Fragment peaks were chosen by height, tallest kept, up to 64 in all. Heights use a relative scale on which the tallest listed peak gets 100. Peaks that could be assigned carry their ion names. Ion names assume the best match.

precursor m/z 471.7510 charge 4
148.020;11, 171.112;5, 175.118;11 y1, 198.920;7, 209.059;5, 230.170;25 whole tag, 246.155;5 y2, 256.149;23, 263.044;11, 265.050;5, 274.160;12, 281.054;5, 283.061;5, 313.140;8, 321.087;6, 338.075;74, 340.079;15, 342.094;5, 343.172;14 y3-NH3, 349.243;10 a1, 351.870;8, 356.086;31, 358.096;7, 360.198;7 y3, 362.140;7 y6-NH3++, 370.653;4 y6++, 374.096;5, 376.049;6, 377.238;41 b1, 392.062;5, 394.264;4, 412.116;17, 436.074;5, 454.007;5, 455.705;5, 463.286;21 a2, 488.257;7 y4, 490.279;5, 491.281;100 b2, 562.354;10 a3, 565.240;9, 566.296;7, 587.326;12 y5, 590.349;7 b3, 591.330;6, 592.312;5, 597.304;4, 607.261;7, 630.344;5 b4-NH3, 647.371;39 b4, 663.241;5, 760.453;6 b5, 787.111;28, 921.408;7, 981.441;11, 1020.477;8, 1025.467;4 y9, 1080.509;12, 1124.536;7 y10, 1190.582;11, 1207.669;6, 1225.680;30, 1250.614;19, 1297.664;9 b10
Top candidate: (+229.16)-FNVGLVAITDVQNAR plus a calcium ion in place of two protons (+37.947 Da), site not determined (very likely)
Observed mass: 1882.975 Da

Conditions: Protease used: trypsin. Spectra from Orbitrap Fusion Lumos.